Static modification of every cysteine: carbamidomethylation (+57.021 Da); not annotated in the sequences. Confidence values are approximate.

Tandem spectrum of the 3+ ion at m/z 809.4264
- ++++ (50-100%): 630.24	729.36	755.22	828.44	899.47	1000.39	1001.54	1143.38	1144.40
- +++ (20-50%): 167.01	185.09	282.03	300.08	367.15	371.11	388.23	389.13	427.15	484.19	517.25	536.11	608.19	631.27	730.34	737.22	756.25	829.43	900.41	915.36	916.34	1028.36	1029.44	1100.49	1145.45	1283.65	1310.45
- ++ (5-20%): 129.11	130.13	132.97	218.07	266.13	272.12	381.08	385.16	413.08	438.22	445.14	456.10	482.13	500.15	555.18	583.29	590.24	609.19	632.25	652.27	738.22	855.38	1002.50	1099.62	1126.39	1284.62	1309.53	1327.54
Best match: KTNTYFCIDPSVTAVVIEGLAK - 0.99
PTMs: only the fixed ones
Formula: C109H176N26O34S
Calculated monoisotopic mass: 2425.2563 Da
Matched intensity: 66%
Cleavages seen: 15 of 21
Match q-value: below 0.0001
Neutral mass: 2425.257 Da
What each peak is:
218.07,y2
371.11,y4-NH3
388.23,y4
427.15,b4-H2O
445.14,b4
500.15,y5-NH3
517.25,y5
590.24,b5-H2O
608.19,b5
630.24,y6
631.27,y6 isotope
729.36,y7
730.34,y7 isotope
737.22,b6-H2O
755.22,b6
828.44,y8
829.43,y8 isotope
899.47,y9
900.41,y9 isotope
915.36,b7
1000.39,y10
1001.54,y10 isotope
1028.36,b8
1029.44,b8 isotope
1099.62,y11
1126.39,b9-NH3
1143.38,b9
1144.40,b9 isotope
1283.65,y13
1284.62,y13 isotope
1309.53,b11-H2O
1310.45,b11-NH3
1327.54,b11

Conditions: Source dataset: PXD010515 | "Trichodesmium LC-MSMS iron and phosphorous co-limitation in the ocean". This sample is of Trichodesmium erythraeum IMS101 origin. The sample: strain: IMS101. Digested with trypsin. Data were collected on Orbitrap Fusion. Low-resolution MS/MS; allow 0.5 m/z on fragment masses.